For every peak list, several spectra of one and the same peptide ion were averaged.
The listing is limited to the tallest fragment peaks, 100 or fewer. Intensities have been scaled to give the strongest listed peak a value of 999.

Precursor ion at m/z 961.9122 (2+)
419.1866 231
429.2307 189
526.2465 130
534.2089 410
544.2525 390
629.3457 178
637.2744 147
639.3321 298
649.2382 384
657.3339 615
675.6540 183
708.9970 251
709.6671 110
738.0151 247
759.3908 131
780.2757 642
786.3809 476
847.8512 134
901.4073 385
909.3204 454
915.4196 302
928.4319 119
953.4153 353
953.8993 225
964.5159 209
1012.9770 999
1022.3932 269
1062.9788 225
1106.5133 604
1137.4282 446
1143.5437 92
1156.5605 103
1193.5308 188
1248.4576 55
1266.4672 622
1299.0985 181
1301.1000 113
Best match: LDSLDLEDLEMDDDER 99%
Modified residues: none; Monoisotopic mass: 1921.8099 Da; Share of listed intensity explained: 58%; Order not fixed by the main ion series: L1-D2, S3-L4, D14-R16
What each peak is: 419.1866 (y3), 429.2307 (b4), 526.2465 (b5-H2O), 534.2089 (y4), 544.2525 (b5), 629.3457 (a6), 639.3321 (b6-H2O), 649.2382 (y5), 657.3339 (b6), 780.2757 (y6), 786.3809 (b7), 847.8512 (y14 2+), 901.4073 (b8), 909.3204 (y7), 1022.3932 (y8), 1137.4282 (y9), 1143.5437 (b10), 1248.4576 (y10-H2O), 1266.4672 (y10)

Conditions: Organism of origin: Zea mays. Acquired with CID fragmentation.